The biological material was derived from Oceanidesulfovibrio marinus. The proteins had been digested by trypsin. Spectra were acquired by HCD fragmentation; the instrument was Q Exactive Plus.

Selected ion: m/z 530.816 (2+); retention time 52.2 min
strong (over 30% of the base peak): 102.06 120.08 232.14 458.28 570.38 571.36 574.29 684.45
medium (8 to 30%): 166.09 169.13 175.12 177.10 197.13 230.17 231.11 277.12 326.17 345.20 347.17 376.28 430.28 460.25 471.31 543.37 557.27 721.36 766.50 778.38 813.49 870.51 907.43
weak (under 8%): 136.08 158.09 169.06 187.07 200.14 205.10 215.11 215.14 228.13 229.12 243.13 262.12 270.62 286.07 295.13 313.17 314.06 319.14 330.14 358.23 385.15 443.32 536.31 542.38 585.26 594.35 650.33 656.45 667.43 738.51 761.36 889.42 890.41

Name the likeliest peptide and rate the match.
[TMT6plex]-GAIVPVEF [0.99]

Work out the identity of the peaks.
* 166.09 = y1
* 295.13 = y2
* 358.23 = b2
* 471.31 = b3
* 570.38 = b4
* 667.43 = b5
* 766.50 = b6
* 277.12 = y2-18
* 443.32 = a3
* 542.38 = a4
* 738.51 = a6
* 326.17 = int PVE
* 102.06 = imm E
* 120.08 = imm F
* 230.17 = intact tag